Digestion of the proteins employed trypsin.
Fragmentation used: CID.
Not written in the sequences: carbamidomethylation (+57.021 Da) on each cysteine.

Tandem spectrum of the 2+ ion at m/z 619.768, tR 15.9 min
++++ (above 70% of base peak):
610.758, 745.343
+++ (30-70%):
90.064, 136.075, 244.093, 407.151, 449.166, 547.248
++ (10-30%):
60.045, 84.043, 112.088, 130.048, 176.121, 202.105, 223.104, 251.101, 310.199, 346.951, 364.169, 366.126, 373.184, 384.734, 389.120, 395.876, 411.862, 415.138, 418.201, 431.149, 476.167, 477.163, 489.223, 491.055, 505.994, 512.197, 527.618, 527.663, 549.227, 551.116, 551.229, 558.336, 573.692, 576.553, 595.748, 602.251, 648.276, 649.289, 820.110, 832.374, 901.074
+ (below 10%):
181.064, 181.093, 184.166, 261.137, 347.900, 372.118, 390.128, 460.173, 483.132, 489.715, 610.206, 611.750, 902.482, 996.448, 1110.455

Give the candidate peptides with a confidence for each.
QDYSPTEQDR 0.99

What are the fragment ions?
y(3)	418.201
y(4)	547.248
y(6)	745.343
y(6)++	373.184
y(7)	832.374
y(9)	1110.455
b(2)	244.093
b(3)	407.151
y(6)-H2O++	364.169
y(8)-H2O++	489.223
y(8)-NH3++	489.715
b(3)-NH3	390.128
b(4)-H2O	476.167
b(4)-NH3	477.163
prec-H2O++	610.758
internal YS-CO	223.104
internal YS	251.101
internal DYS	366.126
imm. S	60.045
imm. E-H2O	84.043
imm. R-NH3	112.088
imm. Y	136.075

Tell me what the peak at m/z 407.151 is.
Peak m/z 407.151 -> b(3): the first 3 residues (QDY), charge 1+.

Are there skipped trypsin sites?
No.

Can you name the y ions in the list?
y3, y4, y6, y7 and y9.